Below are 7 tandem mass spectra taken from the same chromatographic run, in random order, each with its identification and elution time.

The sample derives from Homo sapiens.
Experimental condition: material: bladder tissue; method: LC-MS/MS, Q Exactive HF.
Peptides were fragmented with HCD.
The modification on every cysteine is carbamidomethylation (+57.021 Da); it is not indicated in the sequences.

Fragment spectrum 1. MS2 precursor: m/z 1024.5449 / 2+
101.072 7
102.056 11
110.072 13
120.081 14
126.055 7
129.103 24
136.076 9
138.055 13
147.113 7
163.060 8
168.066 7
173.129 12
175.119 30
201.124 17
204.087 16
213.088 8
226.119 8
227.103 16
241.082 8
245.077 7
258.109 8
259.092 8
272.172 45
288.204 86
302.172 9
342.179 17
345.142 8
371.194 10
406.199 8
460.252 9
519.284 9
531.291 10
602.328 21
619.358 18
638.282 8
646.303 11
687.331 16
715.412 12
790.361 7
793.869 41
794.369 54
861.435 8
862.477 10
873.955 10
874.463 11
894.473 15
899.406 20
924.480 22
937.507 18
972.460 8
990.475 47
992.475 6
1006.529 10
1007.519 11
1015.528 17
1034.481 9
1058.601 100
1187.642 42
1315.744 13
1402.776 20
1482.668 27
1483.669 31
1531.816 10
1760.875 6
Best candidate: SITSQESKEPVFIAAGDIR
Certainty: 90%
Peak annotations:
101.072	imm. Q
102.056	imm. E
120.081	imm. F
173.129	a2
175.119	y1
201.124	b2
227.103	int EP
258.109	int QE
288.204	y2
302.172	b3
345.142	int SQE
371.194	b4-H2O
460.252	y4
531.291	y5
602.328	y6
646.303	b6
715.412	y7
861.435	b8
862.477	y8
873.955	y16++
874.463	y16++ M+1
924.480	y17++
972.460	b9-H2O
990.475	b9
1015.528	parent-H2O++
1058.601	y10
1187.642	y11
1315.744	y12
1402.776	y13
1531.816	y14
1760.875	b17
RT (min): 62.5

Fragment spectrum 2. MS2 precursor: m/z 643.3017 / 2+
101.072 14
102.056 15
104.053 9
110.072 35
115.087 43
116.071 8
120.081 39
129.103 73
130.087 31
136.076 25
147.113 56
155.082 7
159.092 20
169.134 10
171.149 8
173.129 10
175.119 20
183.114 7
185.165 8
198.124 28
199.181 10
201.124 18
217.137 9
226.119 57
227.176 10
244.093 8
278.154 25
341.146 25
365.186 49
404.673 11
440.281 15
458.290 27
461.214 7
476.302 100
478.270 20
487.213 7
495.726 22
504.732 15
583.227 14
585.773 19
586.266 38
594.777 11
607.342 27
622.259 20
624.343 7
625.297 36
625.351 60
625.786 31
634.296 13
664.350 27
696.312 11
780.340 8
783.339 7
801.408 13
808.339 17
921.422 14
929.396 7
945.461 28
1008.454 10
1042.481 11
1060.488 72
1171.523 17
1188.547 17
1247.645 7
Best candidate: PQDGSHWLSMK
Certainty: 99%
Peak annotations:
101.072	imm. Q
104.053	imm. M
110.072	imm. H
129.103	y1-H2O
130.087	y1-NH3
147.113	y1
159.092	imm. W
173.129	int LS-CO
183.114	int LS-H2O
198.124	a2
201.124	int LS
226.119	b2
244.093	int QD
278.154	y2
341.146	b3
365.186	y3
404.673	b7++
461.214	b8++
478.270	y4
495.726	b9-H2O++
504.732	b9++
585.773	y10-H2O++
586.266	y10-NH3++
594.777	y10++
622.259	b6
634.296	parent-H2O++
664.350	y5
780.340	a7
801.408	y6
808.339	b7
921.422	b8
945.461	y8
1008.454	b9
1042.481	y9-H2O
1060.488	y9
1171.523	y10-NH3
1188.547	y10
RT (min): 54.0

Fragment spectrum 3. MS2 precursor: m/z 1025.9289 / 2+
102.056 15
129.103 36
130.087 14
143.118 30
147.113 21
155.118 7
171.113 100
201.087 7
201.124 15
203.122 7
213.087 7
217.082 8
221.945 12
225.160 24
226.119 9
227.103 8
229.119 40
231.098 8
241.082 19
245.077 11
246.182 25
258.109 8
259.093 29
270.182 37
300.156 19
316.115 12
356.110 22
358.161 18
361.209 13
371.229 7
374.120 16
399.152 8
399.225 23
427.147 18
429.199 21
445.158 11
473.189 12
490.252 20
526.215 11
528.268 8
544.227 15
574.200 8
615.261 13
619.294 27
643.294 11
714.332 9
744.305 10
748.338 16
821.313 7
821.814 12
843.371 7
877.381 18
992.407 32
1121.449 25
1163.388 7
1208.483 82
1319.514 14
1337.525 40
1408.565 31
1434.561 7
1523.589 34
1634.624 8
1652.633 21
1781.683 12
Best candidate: VAVEEDAESEDEEEEDVK
Certainty: 99%
Peak annotations:
102.056	imm. E
129.103	y1-H2O
130.087	y1-NH3
143.118	a2
147.113	y1
171.113	b2
201.087	int AE
201.124	int VE-CO
217.082	int ES
229.119	int VE
231.098	int EE-CO
241.082	int EE-H2O
245.077	int ED
246.182	y2
259.093	int EE
270.182	b3
300.156	int AVE
316.115	int EDA
356.110	int EED-H2O
358.161	int VEE
361.209	y3
371.229	a4
374.120	int EED
399.225	b4
429.199	int AVEE
445.158	int EEDA
473.189	int VEED
490.252	y4
528.268	b5
619.294	y5
643.294	b6
714.332	b7
748.338	y6
843.371	b8
877.381	y7
992.407	y8
1121.449	y9
1208.483	y10
1319.514	y11-H2O
1337.525	y11
1408.565	y12
1523.589	y13
1634.624	y14-H2O
1652.633	y14
1781.683	y15
RT (min): 36.6

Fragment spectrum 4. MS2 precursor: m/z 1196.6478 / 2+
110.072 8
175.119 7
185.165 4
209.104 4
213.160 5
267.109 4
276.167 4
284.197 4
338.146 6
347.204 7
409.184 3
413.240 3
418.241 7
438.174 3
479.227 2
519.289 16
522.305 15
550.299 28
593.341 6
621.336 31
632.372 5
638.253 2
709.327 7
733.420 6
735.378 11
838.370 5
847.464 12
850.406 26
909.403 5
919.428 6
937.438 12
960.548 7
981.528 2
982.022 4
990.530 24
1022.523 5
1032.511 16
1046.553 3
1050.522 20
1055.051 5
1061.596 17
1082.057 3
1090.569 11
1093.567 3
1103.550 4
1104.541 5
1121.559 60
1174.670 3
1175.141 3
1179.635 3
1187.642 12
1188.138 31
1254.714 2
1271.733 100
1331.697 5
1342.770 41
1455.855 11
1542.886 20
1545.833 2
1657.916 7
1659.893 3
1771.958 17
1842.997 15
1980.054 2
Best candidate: VIAEHANDSLAPITLNTITAATR
Certainty: 99%
Peak annotations:
110.072	imm. H
175.119	y1
185.165	a2
209.104	int HA
213.160	b2
267.109	int EH
276.167	y2
284.197	b3
338.146	int AEH
347.204	y3
409.184	int AEHA
413.240	b4
418.241	y4
438.174	int HAND
519.289	y5
522.305	a5
550.299	b5
593.341	a6
621.336	b6
632.372	y6
733.420	y7
735.378	b7
847.464	y8
850.406	b8
919.428	b9-H2O
937.438	b9
960.548	y9
981.528	y19-H2O++
982.022	y19-NH3++
990.530	y19++
1022.523	a10
1032.511	b10-H2O
1050.522	b10
1055.051	y20++
1061.596	y10
1082.057	y21-NH3++
1090.569	y21++
1093.567	a11
1103.550	b11-H2O
1104.541	b11-NH3
1121.559	b11
1174.670	y11
1187.642	parent-H2O++
1188.138	parent-NH3++
1254.714	y12-NH3
1271.733	y12
1331.697	b13
1342.770	y13
1455.855	y14
1542.886	y15
1545.833	b15
1657.916	y16
1771.958	y17
1842.997	y18
1980.054	y19
RT (min): 77.8

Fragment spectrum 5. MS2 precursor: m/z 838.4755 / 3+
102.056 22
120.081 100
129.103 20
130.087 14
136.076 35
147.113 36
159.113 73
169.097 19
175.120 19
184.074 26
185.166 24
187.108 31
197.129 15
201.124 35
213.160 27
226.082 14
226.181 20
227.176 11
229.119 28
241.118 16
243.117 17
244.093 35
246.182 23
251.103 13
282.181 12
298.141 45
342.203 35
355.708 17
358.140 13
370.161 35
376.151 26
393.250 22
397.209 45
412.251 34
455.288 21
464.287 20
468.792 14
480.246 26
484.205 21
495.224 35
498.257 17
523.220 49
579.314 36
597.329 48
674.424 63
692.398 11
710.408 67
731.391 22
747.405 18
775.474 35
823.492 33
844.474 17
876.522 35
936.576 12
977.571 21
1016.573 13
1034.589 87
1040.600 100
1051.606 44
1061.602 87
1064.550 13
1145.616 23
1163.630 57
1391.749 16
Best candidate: SVPAEVTVILLDIEGTTTPIAFVK
Certainty: 99%
Peak annotations:
102.056	imm. E
120.081	imm. F
129.103	y1-H2O
130.087	y1-NH3
147.113	y1
159.113	a2
169.097	b2-H2O
187.108	b2
197.129	y3++
246.182	y2
282.181	int PIA
298.141	int PAE
342.203	int LLD
393.250	y3
397.209	int VPAE
455.288	int ILLD
464.287	y4
498.257	int PAEVT
597.329	int PAEVTV
674.424	y6
775.474	y7
876.522	y8
977.571	y9
1016.573	y10-H2O
1034.589	y10
1145.616	y11-H2O
1163.630	y11
1391.749	y13
RT (min): 108.4

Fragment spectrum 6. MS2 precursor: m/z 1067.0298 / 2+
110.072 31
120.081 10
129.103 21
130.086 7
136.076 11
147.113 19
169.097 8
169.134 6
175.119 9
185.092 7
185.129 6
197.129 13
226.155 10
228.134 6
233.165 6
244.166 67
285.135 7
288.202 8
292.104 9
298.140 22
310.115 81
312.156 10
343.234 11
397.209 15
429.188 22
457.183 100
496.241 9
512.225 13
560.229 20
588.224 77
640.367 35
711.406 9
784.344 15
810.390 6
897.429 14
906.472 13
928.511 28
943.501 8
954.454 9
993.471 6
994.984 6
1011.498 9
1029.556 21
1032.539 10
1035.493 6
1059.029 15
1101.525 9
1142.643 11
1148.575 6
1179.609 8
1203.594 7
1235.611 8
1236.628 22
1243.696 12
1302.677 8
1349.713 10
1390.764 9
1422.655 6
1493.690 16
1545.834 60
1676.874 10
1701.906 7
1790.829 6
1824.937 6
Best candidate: DGHFMPVLGFGTYAPAEVPK
Certainty: 99%
Peak annotations:
110.072	imm. H
120.081	imm. F
129.103	y1-H2O
130.086	y1-NH3
136.076	imm. Y
147.113	y1
169.097	int AP
169.134	int PV-CO
197.129	int PV
226.155	y2-H2O
244.166	y2
285.135	int HF
292.104	b3-H2O
298.140	int PAE
310.115	b3
343.234	y3
397.209	int PAEV
429.188	a4
457.183	b4
560.229	a5
588.224	b5
640.367	y6
711.406	y7
784.344	b7
897.429	b8
954.454	b9
1032.539	y10
1101.525	b10
1179.609	y11
1236.628	y12
1349.713	y13
1422.655	b13
1493.690	b14
1545.834	y15
1676.874	y16
1790.829	b17
RT (min): 88.0

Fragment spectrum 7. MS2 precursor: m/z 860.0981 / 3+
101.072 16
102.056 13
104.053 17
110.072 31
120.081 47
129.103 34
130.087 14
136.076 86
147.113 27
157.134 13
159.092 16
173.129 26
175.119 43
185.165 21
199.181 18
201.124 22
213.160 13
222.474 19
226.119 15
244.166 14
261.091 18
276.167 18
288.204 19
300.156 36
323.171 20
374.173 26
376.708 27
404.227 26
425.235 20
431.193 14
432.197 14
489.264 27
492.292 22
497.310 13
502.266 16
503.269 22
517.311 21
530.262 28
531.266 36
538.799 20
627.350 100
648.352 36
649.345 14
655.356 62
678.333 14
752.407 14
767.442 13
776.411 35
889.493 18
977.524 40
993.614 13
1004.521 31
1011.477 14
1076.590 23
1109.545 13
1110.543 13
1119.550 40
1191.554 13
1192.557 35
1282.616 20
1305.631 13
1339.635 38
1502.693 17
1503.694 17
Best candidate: GLLHAYPPQVYGYDDLQMLQTR
Certainty: 99%
Peak annotations:
101.072	imm. Q
104.053	imm. M
110.072	imm. H
136.076	imm. Y
175.119	y1
226.119	int PQ
276.167	y2
323.171	int PPQ
376.708	b7++
404.227	y3
425.235	b8++
489.264	b9++
492.292	b5
517.311	y4
538.799	b10++
648.352	y5
655.356	b6
752.407	b7
776.411	y6
889.493	y7
977.524	b9
1004.521	y8
1076.590	b10
1119.550	y9
1282.616	y10
1339.635	y11
1502.693	y12
1503.694	y12 M+1
RT (min): 87.4